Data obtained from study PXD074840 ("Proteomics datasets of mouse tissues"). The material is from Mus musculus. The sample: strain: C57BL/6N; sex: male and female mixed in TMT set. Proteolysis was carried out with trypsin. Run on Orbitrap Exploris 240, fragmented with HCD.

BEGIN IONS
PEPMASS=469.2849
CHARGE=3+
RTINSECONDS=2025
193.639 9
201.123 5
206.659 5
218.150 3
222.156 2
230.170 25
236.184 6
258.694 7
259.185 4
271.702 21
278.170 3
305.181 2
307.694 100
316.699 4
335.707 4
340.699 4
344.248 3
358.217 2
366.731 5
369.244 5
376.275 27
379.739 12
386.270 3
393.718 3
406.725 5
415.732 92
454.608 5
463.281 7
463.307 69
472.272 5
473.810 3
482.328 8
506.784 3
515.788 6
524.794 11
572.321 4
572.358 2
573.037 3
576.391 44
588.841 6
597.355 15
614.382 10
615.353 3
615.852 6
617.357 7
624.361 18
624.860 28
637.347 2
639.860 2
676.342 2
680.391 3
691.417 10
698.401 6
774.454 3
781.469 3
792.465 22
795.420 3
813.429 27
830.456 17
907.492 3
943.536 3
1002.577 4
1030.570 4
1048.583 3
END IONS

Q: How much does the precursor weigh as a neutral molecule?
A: Taking the proton mass 1.00728 off the m/z and then multiplying by 3 gives 1404.833 Da.

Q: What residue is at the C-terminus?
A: It is lysine (K).

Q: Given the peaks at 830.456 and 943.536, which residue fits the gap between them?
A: The gap comes to 113.080. The residue that fits is leucine or isoleucine (L/I), residue mass 113.084.

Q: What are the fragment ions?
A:
  376.275 y1
  463.307 y2
  576.391 y3
  691.417 y4
  792.465 y5
  907.492 y6
  386.270 b1
  193.639 b1^2
  614.382 b3
  307.694 b3^2
  358.217 b4^2
  830.456 b5
  415.732 b5^2
  943.536 b6
  472.272 b6^2
  1030.570 b7
  515.788 b7^2
  774.454 y5-18
  482.328 b2-17
  597.355 b3-17
  698.401 b4-17
  813.429 b5-17
  406.725 b5-18^2
  506.784 b7-18^2
  1002.577 a7
  463.281 p-18^3
  201.123 internal LS
  230.170 whole tag

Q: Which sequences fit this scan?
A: (+229.16)-RIDTDLSK(+229.16) [very strong]